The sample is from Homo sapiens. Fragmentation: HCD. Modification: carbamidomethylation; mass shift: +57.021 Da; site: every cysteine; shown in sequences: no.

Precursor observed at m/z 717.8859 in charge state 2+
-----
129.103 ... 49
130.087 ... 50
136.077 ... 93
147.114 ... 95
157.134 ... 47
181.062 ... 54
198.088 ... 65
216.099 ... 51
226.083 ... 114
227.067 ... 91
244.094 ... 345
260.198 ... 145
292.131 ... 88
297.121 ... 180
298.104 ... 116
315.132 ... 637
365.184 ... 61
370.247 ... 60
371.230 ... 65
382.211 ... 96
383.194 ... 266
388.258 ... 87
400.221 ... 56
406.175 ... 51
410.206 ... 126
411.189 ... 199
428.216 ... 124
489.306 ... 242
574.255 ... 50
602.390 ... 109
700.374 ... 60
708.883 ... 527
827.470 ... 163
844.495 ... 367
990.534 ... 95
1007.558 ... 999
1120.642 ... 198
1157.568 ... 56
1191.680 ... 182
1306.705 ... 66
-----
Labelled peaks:
  147.114 y1
  260.198 y2
  388.258 y3
  489.306 y4
  602.390 y5
  844.495 y7
  1007.558 y8
  1120.642 y9
  1191.680 y10
  1306.705 y11
  244.094 b2
  315.132 b3
  428.216 b4
  129.103 y1-H2O
  130.087 y1-NH3
  370.247 y3-H2O
  371.230 y3-NH3
  827.470 y7-NH3
  990.534 y8-NH3
  226.083 b2-H2O
  227.067 b2-NH3
  297.121 b3-H2O
  298.104 b3-NH3
  410.206 b4-H2O
  411.189 b4-NH3
  574.255 b5-NH3
  1157.568 b10-H2O
  216.099 a2
  400.221 a4
  708.883 parent-H2O^2
  292.131 internal YQ
  406.175 internal YQN
  136.077 Y immonium
Peptide: QDAIYQNLTQLK
Estimated probability: 99%
Lower-ranked matches: none close
Calculated mass: 1433.7514 Da
Precursor mass error: +4.0 ppm
Explained intensity: 90%
Neutral mass: 1433.757 Da